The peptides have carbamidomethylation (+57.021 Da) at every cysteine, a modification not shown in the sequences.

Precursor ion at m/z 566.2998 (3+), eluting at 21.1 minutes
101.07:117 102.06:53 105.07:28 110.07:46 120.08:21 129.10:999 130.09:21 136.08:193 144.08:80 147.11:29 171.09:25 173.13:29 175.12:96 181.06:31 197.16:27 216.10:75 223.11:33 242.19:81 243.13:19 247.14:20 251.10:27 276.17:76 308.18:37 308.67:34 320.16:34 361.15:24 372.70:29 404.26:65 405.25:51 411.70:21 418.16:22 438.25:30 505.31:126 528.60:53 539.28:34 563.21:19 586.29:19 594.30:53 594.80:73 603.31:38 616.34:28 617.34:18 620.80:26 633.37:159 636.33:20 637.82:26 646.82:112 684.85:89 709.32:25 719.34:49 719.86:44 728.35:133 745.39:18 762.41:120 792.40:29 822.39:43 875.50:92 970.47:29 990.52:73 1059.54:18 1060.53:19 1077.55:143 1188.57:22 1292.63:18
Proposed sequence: LKYSQSDLEQTKTR
Match confidence: confident, 99%
Calculated mass: 1695.8792 Da | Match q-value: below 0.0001 | Protein match: Structural maintenance of chromosomes protein 1A (SMC1A, Q14683) | Location: 712-725 | Taxon: Homo sapiens
Ion assignments: imm(Q) 101.07 | imm(E) 102.06 | imm(Y) 136.08 | y_1+ 175.12 | int(SQ) 216.10 | int(YS-CO) 223.11 | b_2+ 242.19 | int(LE) 243.13 | int(YS) 251.10 | y_2+ 276.17 | y_5-H2O++ 308.18 | y_5-NH3++ 308.67 | y_6-H2O++ 372.70 | y_3+ 404.26 | b_3+ 405.25 | b_7++ 411.70 | int(SQSD) 418.16 | y_7++ 438.25 | y_4+ 505.31 | y_13+++ 528.60 | y_9++ 539.28 | y_10-H2O++ 594.30 | y_10-NH3++ 594.80 | y_10++ 603.31 | y_5-NH3+ 616.34 | y_5+ 633.37 | y_11-H2O++ 637.82 | y_11++ 646.82 | y_12-H2O++ 719.34 | y_12++ 728.35 | y_6-NH3+ 745.39 | y_6+ 762.41 | y_13++ 792.40 | b_7+ 822.39 | y_7+ 875.50 | y_8+ 990.52 | y_9-H2O+ 1059.54 | y_9-NH3+ 1060.53 | y_9+ 1077.55 | y_11+ 1292.63

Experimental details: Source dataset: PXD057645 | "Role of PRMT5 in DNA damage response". Derived from Homo sapiens. The study examines PRMT5, a symmetric arginine dimethyltransferase, and its interacting nuclear and mitochondrial proteins in human cells, and evaluates arginine methylation of these partners. The sample: treatment: untreated. Protease used: trypsin. Instrument: Orbitrap Exploris 240 (fragmentation by HCD).